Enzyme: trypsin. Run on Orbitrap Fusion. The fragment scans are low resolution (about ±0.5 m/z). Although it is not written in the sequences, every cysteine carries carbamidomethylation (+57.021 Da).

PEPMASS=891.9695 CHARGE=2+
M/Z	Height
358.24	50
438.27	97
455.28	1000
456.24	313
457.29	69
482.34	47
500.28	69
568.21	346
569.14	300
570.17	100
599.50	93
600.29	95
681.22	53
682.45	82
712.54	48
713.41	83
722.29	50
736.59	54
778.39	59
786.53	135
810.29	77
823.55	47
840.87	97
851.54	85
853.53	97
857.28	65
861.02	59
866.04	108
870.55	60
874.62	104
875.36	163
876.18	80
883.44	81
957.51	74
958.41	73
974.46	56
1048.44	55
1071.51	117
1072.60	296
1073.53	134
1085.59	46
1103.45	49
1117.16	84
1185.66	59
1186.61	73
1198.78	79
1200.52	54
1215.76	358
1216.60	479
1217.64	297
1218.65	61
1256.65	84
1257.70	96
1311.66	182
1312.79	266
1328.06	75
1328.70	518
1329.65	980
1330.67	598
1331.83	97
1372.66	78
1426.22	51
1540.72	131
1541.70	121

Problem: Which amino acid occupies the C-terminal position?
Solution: It is lysine (K).

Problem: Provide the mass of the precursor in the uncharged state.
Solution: A neutral mass of 1781.924 Da follows from (m/z − 1.00728) × 2.

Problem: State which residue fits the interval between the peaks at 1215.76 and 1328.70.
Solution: The step is 112.94; leucine or isoleucine (L/I) has residue mass 113.08 and matches it.

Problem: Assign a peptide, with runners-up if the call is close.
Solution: LVEADALNM[Oxidation]EIIPNPK (0.99)

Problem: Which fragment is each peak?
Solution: y(3) at 358.24, y(4)-NH3 at 438.27, y(4) at 455.28, y(4) 13C at 456.24, a(5) at 500.28, y(5) at 568.21, b(6) at 599.50, y(7) at 810.29, y(8) at 957.51, y(9) at 1071.51, b(10)-NH3 at 1085.59, b(11) at 1215.76, b(12)-NH3 at 1311.66, b(12) at 1328.70

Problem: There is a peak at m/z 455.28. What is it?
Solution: m/z 455.28 is due to y(4), that is, the last 4 residues (PNPK), charge 1+.

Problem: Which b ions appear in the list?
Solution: b6, b11 and b12.

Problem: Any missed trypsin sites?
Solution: None.